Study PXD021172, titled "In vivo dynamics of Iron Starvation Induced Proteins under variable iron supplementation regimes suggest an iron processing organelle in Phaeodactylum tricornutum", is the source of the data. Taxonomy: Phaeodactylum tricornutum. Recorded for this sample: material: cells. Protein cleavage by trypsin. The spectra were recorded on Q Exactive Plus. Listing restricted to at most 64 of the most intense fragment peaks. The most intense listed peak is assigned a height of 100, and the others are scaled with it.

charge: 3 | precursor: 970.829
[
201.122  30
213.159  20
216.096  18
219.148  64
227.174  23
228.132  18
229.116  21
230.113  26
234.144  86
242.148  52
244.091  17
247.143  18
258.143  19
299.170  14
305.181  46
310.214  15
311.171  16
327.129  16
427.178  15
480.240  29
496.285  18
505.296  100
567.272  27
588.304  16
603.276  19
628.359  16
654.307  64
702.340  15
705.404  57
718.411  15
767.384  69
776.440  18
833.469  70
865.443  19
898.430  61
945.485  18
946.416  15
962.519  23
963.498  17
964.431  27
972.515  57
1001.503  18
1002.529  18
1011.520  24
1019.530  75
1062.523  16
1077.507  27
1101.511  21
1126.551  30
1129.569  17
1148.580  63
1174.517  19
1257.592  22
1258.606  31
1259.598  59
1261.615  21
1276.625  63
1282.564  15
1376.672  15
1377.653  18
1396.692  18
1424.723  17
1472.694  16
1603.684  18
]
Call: LLATQVTSPVLWENTMDLMLSSGFEK (high, 90%)
PTMs: none
Chemical formula: C130H208N30O41S2
Calculated monoisotopic mass: 2909.4555 Da
Share of listed intensity explained: 21%
Bond coverage: 10 of 25
Measured neutral mass: 2909.465 Da
Order not fixed by the main ion series: A3-E13, N14-T15, G23-K26
Matched peaks:
y4 480.240
y5 567.272
y6 654.307
y7 767.384
y8 898.430
y9 1011.520
y10 1126.551
y11 1257.592
y13 1472.694
b2 227.174
y2-H2O 258.143
y11 13C 1258.606